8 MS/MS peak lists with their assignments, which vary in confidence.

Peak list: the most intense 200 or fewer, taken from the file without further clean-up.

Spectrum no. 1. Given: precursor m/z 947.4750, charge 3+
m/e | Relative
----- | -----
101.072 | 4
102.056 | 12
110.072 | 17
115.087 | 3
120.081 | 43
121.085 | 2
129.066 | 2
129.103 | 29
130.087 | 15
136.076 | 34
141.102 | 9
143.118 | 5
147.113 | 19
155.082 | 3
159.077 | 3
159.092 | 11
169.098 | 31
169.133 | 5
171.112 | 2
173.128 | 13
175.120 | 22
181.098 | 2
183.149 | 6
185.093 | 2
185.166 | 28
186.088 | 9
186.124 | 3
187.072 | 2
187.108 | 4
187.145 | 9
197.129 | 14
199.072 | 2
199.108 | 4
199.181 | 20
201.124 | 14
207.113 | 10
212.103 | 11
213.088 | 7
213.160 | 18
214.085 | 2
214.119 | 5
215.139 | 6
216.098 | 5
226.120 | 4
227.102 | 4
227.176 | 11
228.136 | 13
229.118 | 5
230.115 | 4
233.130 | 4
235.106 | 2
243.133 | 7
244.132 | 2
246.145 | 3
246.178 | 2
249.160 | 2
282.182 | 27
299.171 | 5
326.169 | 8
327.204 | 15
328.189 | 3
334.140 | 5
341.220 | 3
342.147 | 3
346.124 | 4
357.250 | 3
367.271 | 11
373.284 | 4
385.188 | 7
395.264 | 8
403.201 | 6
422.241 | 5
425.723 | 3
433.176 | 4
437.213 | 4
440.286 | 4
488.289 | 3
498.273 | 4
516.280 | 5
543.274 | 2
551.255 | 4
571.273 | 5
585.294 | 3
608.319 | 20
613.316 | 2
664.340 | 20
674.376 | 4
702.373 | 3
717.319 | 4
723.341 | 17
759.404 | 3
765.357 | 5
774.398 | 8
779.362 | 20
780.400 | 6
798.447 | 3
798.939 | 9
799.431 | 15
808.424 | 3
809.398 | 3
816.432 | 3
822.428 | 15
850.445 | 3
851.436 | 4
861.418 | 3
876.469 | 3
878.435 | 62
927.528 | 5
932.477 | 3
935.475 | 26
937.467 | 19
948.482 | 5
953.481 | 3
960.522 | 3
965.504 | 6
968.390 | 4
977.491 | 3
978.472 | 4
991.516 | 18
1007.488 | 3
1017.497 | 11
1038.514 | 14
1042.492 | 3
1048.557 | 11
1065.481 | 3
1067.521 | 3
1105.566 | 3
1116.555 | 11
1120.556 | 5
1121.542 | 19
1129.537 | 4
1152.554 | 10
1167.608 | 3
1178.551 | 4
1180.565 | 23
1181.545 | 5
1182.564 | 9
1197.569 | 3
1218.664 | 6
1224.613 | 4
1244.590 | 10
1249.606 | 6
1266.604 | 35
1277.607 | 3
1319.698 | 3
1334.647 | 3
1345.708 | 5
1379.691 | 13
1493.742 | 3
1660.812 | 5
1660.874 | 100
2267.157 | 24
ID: IVDM(+15.99)GLDKEYPPM(+15.99)TGLLNFVEEAVK (confidence 90%)
Bond coverage: 12 of 24
Marked peaks: y1+ 147.113, y2+ 246.178, y6+ 674.376, y8+ 935.475, y9+ 1048.557, y11+ 1218.664, y12+ 1319.698, y15+ 1660.874, b2+ 213.160, b3+ 328.189, b9+ 1017.497, b10+ 1180.565, b11+ 1277.607, b17++ 953.481, y1-H2O+ 129.103, y1-NH3+ 130.087, y9-NH3++ 516.280, y15-NH3++ 822.428, b10-CH4SO+ 1116.555, a2+ 185.166, int(LLN) 341.220, int(PPM(+15.99)) 342.147, int(DM(+15.99)GL) 433.176, int(LLNF) 488.289, immonium E 102.056, immonium F 120.081, immonium Y 136.076, immonium F iso1 121.085

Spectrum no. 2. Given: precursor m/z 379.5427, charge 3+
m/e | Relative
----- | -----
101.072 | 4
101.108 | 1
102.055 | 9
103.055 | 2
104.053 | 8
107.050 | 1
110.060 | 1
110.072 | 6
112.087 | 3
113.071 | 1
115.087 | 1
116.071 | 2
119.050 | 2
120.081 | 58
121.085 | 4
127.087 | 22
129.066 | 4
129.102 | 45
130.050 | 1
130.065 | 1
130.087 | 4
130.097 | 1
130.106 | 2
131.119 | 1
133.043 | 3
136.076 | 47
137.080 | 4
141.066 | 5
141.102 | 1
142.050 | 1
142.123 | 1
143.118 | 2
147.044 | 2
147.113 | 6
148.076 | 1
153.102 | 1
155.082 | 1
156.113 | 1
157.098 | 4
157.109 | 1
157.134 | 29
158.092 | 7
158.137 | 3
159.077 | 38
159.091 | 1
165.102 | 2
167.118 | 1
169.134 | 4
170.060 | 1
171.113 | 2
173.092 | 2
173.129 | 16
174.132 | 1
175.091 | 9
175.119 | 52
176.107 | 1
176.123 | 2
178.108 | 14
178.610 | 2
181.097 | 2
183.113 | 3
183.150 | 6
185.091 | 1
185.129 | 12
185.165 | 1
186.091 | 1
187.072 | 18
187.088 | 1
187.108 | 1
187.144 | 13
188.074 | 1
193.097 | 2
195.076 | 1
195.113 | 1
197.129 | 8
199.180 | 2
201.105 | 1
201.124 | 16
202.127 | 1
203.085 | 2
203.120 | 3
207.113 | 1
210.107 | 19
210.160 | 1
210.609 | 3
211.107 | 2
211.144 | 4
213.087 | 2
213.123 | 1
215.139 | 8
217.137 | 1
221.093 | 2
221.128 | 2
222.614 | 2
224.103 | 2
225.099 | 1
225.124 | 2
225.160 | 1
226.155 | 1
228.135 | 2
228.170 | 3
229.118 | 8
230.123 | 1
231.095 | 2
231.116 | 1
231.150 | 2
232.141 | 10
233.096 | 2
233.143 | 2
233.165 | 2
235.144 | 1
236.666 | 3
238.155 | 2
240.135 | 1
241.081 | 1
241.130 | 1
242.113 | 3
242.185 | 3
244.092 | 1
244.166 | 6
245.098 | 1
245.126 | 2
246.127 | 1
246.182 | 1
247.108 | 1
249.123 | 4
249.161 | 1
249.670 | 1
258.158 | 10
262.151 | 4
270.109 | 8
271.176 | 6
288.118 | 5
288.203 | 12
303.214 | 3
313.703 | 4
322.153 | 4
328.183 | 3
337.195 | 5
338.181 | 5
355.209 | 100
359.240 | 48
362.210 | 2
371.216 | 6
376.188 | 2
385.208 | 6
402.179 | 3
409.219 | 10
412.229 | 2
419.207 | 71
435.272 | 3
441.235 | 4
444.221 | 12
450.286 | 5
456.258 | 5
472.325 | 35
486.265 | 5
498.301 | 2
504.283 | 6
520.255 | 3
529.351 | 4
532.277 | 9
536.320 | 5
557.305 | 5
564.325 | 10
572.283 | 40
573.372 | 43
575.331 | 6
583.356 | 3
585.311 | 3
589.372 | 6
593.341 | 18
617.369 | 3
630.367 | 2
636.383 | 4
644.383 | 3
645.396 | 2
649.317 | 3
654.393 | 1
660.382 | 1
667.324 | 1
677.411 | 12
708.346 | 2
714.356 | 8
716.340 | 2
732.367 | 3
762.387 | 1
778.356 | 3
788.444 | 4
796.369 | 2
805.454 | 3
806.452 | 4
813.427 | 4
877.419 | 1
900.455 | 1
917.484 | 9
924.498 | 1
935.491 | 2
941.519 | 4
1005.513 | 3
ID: IKVEFTPM(+15.99)R (confidence 95%)
Bond coverage: 7 of 8
Marked peaks: y1+ 175.119, y2+ 322.153, y3+ 419.207, y3++ 210.107, y4+ 520.255, y5+ 667.324, y6+ 796.369, b2+ 242.185, b5+ 617.369, y1-H2O+ 157.109, y1-NH3+ 158.092, y2-CH4SO+ 258.158, y3-CH4SO+ 355.209, y3-NH3+ 402.179, y3-CH4SO++ 178.108, y4-CH4SO+ 456.258, y5-H2O+ 649.317, y6-CH4SO+ 732.367, y6-H2O+ 778.356, y7-H2O+ 877.419, y8-H2O+ 1005.513, b2-NH3+ 225.160, a5+ 589.372, int(VEF) 376.188, int(KVEF) 504.283, immonium K 101.108, immonium E 102.055, immonium M 104.053, immonium R-NH3 112.087, immonium F 120.081, immonium F iso1 121.085, y1+ iso1 176.123, y3-CH4SO++ iso1 178.610, y3++ iso1 210.609

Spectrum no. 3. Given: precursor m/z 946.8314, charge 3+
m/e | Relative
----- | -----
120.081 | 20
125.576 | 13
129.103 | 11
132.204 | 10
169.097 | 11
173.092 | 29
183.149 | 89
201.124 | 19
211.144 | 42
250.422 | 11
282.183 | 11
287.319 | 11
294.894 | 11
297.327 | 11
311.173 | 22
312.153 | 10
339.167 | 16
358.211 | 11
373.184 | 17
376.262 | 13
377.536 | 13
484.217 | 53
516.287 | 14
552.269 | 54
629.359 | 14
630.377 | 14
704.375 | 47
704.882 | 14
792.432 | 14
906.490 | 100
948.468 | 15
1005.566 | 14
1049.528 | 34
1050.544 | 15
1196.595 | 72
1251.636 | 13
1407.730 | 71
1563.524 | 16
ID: DLPSGNQPILESPITAEAVGALLFEEK (confidence 60%)
Marked peaks: y4+ 552.269, y8+ 906.490, y9+ 1005.566, b12+ 1251.636, y1-H2O+ 129.103, a2+ 201.124, int(PSGNQ) 484.217, immonium F 120.081

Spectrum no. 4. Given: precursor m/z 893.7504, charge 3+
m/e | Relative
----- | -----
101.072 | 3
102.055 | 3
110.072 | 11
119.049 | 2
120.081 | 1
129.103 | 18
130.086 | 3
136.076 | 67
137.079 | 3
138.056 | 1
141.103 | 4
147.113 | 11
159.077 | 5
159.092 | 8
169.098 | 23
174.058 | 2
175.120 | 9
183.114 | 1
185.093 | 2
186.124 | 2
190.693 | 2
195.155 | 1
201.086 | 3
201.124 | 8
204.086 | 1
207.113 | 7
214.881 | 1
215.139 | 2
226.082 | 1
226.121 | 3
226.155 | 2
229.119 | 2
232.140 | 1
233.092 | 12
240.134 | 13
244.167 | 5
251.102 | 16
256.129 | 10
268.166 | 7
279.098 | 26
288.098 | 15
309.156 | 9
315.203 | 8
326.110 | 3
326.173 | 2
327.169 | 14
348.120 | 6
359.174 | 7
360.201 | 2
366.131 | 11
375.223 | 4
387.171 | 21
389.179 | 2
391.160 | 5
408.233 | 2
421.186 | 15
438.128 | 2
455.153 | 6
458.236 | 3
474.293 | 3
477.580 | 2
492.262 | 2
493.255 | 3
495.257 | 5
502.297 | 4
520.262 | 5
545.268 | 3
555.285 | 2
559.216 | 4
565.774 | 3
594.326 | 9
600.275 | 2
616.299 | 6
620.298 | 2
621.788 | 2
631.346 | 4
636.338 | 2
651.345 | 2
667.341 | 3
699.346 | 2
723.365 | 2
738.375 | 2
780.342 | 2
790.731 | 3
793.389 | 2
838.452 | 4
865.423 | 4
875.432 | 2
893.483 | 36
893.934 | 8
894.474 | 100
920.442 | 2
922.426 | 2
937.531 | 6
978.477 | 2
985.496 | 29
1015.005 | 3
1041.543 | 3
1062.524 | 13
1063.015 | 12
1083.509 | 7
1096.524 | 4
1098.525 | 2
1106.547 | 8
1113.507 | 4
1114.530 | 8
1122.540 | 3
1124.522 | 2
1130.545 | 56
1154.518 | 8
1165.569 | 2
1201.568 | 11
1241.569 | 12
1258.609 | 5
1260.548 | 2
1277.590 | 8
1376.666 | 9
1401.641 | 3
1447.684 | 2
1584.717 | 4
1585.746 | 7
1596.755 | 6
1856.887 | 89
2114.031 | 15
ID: YDSAESTIEVHAVYEPEQEGGLQK (confidence 99%)
Bond coverage: 12 of 23
Marked peaks: y1+ 147.113, y5+ 502.297, y6+ 631.346, y9+ 985.496, y9++ 493.255, y10+ 1114.530, y11+ 1277.590, y12+ 1376.666, y13+ 1447.684, y19+ 2114.031, y23++ 1258.609, b2+ 279.098, b3+ 366.131, y1-H2O+ 129.103, y1-NH3+ 130.086, y10-H2O+ 1096.524, b3-H2O+ 348.120, a2+ 251.102, immonium Q 101.072, immonium E 102.055, immonium H 110.072, immonium Y 136.076, immonium Y iso1 137.079

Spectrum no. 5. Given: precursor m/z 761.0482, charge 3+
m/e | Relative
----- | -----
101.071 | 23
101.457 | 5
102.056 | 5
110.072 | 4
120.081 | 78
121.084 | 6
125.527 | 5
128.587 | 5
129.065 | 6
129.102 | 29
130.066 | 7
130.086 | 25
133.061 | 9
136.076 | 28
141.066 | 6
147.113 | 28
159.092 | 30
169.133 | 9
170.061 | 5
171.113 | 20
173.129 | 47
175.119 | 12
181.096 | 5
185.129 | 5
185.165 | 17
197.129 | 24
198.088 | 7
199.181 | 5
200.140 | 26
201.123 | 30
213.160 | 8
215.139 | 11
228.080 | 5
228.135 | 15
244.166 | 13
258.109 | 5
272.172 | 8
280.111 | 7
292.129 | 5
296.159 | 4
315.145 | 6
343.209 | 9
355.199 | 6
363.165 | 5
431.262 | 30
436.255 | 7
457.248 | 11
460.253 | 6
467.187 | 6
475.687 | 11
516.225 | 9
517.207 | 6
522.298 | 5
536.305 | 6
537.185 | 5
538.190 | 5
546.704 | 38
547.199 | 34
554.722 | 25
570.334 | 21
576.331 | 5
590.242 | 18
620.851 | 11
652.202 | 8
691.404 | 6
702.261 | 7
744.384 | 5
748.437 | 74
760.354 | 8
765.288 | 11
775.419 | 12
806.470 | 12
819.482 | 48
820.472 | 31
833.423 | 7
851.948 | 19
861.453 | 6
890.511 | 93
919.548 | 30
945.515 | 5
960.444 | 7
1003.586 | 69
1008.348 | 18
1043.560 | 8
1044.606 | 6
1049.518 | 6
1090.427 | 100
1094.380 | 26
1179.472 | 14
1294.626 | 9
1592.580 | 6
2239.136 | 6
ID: C(+57.02)FNDDIQGTGAVIAAGFLNAVK (confidence 99%)
Bond coverage: 11 of 21
Marked peaks: y1+ 147.113, y4+ 431.262, y6+ 691.404, y7+ 748.437, y8+ 819.482, y9+ 890.511, y10+ 1003.586, b4+ 537.185, b5+ 652.202, b6+ 765.288, b11+ 1179.472, y1-H2O+ 129.102, y1-NH3+ 130.086, y17-H2O++ 806.470, b10-H2O+ 1090.427, a2+ 280.111, int(GA) 129.065, int(AV) 171.113, int(IA) 185.129, int(VI-CO) 185.165, int(LN-CO) 200.140, int(VI) 213.160, int(LN) 228.135, immonium Q 101.071, immonium F 120.081, immonium F iso1 121.084

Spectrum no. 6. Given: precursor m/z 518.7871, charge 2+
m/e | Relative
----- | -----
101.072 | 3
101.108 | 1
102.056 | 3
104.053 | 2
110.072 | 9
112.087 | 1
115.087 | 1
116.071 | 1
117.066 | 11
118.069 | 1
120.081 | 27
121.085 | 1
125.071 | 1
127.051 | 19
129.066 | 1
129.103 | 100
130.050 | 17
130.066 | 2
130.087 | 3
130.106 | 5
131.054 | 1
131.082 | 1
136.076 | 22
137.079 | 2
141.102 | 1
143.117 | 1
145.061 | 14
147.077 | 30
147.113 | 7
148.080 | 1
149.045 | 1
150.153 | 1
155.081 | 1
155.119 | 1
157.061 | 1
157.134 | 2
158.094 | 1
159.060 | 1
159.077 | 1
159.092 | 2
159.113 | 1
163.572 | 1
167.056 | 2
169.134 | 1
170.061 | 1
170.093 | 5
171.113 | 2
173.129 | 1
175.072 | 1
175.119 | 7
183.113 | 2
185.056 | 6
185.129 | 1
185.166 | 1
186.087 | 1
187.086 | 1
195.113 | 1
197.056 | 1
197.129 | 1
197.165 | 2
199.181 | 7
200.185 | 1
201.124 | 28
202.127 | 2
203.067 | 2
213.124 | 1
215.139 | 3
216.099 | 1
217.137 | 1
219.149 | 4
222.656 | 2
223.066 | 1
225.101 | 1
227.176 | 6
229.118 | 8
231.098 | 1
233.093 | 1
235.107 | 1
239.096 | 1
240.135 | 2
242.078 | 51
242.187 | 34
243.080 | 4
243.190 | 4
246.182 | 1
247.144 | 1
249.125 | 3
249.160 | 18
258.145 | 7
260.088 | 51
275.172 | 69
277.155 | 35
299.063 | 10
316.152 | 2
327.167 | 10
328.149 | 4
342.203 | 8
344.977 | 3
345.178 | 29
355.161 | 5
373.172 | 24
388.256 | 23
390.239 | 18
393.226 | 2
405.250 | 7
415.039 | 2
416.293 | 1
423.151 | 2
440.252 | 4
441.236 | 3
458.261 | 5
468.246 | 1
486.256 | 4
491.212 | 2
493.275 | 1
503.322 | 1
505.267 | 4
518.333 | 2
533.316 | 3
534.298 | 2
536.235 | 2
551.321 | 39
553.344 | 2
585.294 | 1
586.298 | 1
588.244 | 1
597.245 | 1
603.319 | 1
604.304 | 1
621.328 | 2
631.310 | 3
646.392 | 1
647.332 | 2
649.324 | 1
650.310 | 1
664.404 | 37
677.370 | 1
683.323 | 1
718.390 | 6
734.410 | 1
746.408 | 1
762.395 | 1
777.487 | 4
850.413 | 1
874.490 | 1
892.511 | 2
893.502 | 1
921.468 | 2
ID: GSDIIYLKQ (confidence 99%)
Bond coverage: 7 of 8
Marked peaks: y1+ 147.077, y2+ 275.172, y3+ 388.256, y4+ 551.321, y5+ 664.404, y6+ 777.487, y7+ 892.511, b2+ 145.061, b3+ 260.088, b4+ 373.172, b5+ 486.256, b6+ 649.324, y1-H2O+ 129.066, y1-NH3+ 130.050, y2-NH3+ 258.145, y4-NH3+ 534.298, b2-H2O+ 127.051, b3-H2O+ 242.078, b4-H2O+ 355.161, b5-H2O+ 468.246, b6-H2O+ 631.310, a2+ 117.066, a4+ 345.178, a5+ 458.261, a6+ 621.328, int(SD-CO) 175.072, int(SD-H2O) 185.056, int(II-CO) 199.181, int(DI-CO) 201.124, int(SD) 203.067, int(II) 227.176, int(DI) 229.118, int(LK) 242.187, int(IY-CO) 249.160, int(IY) 277.155, int(SDI) 316.152, int(DII) 342.203, int(IIY) 390.239, int(YLK) 405.250, int(IIYL) 503.322, int(DIIY) 505.267, int(IYLK) 518.333, immonium Q 101.072, immonium K 101.108, immonium Y 136.076, a2+ iso1 118.069, immonium Y iso1 137.079, y1+ iso1 148.080, int(II-CO) iso1 200.185, int(DI-CO) iso1 202.127, b3-H2O+ iso1 243.080, int(LK) iso1 243.190

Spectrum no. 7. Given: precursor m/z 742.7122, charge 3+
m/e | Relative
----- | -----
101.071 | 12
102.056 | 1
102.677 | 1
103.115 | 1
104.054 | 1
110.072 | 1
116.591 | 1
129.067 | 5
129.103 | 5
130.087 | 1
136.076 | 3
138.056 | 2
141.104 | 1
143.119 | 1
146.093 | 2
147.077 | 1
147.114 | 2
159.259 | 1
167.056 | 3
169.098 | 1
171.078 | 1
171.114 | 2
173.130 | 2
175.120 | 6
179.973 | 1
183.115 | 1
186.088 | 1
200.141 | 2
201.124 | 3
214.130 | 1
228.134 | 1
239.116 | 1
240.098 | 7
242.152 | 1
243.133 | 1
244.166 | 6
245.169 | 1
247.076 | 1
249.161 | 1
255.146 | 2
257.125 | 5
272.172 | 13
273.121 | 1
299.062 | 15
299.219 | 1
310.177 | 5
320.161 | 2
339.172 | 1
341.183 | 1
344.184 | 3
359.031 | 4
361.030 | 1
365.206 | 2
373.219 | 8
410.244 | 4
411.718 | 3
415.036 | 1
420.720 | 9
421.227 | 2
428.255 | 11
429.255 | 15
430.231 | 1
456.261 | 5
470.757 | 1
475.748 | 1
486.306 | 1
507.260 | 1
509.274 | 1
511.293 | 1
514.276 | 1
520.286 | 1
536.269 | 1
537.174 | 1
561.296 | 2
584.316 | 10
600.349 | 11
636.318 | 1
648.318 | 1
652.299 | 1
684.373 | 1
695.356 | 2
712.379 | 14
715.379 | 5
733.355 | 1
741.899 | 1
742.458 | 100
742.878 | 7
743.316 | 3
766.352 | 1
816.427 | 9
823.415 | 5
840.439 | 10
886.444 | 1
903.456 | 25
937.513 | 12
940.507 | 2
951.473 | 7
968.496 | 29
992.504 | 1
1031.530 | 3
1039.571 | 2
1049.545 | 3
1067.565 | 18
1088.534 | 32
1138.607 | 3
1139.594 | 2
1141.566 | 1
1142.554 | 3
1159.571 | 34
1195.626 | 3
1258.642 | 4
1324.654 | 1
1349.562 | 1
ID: GRLEQQQQVAGQSTDNLTPR (confidence 99%)
Bond coverage: 17 of 19
Marked peaks: y1+ 175.120, y2+ 272.172, y3+ 373.219, y4+ 486.306, y5+ 600.349, y6+ 715.379, y7+ 816.427, y8+ 903.456, y9+ 1031.530, y10+ 1088.534, y11+ 1159.571, y12+ 1258.642, b2+ 214.130, b4+ 456.261, b5+ 584.316, b6+ 712.379, b7+ 840.439, b7++ 420.720, b8+ 968.496, b9+ 1067.565, b10+ 1138.607, b11+ 1195.626, y2-NH3+ 255.146, y8-NH3+ 886.444, y9-H2O++ 507.260, y10-NH3++ 536.269, y11-H2O+ 1141.566, y11-NH3+ 1142.554, b6-NH3+ 695.356, b7-NH3+ 823.415, b7-H2O++ 411.718, b8-NH3+ 951.473, b8-H2O++ 475.748, b9-H2O+ 1049.545, b10-NH3++ 561.296, a3+ 299.219, a8+ 940.507, a9+ 1039.571, int(AG) 129.067, int(VA-CO) 143.119, int(VA) 171.114, int(GQ) 186.088, int(QV-CO) 200.141, int(QV) 228.134, int(LE) 243.133, int(QQ) 257.125, int(GQS) 273.121, immonium Q 101.071, immonium E 102.056

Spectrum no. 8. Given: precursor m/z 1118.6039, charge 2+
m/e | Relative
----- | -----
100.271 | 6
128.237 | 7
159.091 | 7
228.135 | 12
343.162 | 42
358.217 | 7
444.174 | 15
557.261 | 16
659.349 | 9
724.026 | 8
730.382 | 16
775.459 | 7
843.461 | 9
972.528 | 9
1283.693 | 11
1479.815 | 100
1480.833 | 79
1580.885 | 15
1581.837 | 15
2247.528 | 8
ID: INDVDVTPVQALQLANEIAGR (confidence 90%)
Bond coverage: 9 of 20
Marked peaks: y6+ 659.349, y7+ 730.382, y8+ 843.461, y12+ 1283.693, y14+ 1479.815, y15+ 1580.885, b2+ 228.135, b3+ 343.162, b5+ 557.261, int(NDVD) 444.174

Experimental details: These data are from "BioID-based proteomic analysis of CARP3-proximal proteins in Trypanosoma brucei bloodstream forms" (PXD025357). Sample species: Trypanosoma brucei. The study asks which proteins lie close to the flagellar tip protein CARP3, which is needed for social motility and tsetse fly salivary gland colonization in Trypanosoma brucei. Peptides were generated by digestion with trypsin. Instrument of acquisition: Q Exactive. The peak lists were processed by MaxQuant, which moves fragments of known charge to their 1+ m/z.